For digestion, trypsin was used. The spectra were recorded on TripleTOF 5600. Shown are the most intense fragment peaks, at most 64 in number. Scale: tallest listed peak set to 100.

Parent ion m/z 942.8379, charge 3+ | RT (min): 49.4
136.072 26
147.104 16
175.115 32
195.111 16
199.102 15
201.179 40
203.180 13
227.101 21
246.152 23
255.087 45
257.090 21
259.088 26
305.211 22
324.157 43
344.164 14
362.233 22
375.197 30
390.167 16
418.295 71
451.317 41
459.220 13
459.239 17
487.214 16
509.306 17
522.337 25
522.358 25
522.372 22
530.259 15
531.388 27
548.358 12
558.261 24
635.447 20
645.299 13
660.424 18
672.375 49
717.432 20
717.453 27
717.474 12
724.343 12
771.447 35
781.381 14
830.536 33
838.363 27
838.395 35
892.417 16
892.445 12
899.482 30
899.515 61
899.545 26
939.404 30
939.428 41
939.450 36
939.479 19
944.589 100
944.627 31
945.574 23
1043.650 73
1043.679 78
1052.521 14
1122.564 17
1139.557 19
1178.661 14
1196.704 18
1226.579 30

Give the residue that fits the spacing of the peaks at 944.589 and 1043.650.
That is a gap of 99.061, so it matches valine (V) (residue mass 99.068).

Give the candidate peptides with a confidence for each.
* (itraq8)-LLEGLNVPPEYASSLTGGSFDEAR (99%)

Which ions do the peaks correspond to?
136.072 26 ?
147.104 16 ?
175.115 32 ?
195.111 16 ?
199.102 15 ?
201.179 40 ?
203.180 13 ?
227.101 21 ?
246.152 23 y2
255.087 45 ?
257.090 21 ?
259.088 26 ?
305.211 22 ?
324.157 43 int PPE
344.164 14 ?
362.233 22 ?
375.197 30 y3
390.167 16 int PEY
418.295 71 b1
451.317 41 ?
459.220 13 ?
459.239 17 ?
487.214 16 ?
509.306 17 ?
522.337 25 ?
522.358 25 ?
522.372 22 ?
530.259 15 ?
531.388 27 b2
548.358 12 ?
558.261 24 int PPEYA
635.447 20 ?
645.299 13 ?
660.424 18 b3
672.375 49 ?
717.432 20 ?
717.453 27 b4
717.474 12 ?
724.343 12 y6
771.447 35 ?
781.381 14 ?
830.536 33 b5
838.363 27 y8
838.395 35 ?
892.417 16 y17++
892.445 12 ?
899.482 30 ?
899.515 61 ?
899.545 26 ?
939.404 30 ?
939.428 41 y9
939.450 36 ?
939.479 19 ?
944.589 100 b6
944.627 31 ?
945.574 23 ?
1043.650 73 b7
1043.679 78 ?
1052.521 14 y10
1122.564 17 ?
1139.557 19 y22-H2O++
1178.661 14 ?
1196.704 18 ?
1226.579 30 y12

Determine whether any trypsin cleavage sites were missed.
None.